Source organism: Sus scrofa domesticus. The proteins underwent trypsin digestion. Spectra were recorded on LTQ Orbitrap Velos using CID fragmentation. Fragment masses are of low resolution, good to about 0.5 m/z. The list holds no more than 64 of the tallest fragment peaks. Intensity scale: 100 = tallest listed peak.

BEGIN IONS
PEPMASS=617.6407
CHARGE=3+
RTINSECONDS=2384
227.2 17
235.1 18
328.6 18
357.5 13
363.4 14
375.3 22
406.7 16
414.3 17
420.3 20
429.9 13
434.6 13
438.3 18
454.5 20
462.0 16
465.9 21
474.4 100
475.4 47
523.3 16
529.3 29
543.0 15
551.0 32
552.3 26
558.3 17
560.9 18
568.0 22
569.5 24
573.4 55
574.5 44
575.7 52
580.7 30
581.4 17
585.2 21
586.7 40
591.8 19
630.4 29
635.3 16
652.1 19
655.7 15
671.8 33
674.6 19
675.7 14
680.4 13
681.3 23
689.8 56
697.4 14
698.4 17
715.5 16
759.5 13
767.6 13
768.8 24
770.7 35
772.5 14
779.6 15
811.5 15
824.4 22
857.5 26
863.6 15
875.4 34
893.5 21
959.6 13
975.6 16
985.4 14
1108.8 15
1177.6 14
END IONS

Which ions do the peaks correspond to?
375.3 (y3+), 474.4 (y4+), 573.4 (y5+), 674.6 (y6+), 414.3 (b3+), 875.4 (b7+), 1177.6 (b10+), 689.8 (b12++), 959.6 (y9-NH3+), 523.3 (b9-H2O++), 680.4 (b12-H2O++), 438.3 (y8++ or b7++)

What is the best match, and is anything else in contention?
LYHSDVC(cam)TSNTVVSLR
Estimated confidence: 99%

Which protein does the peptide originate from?
Transmembrane protease serine 2 (TMPRSS2, A0A8D1IEY6), residues 337 to 352 (other genes whose proteins hold it: 1).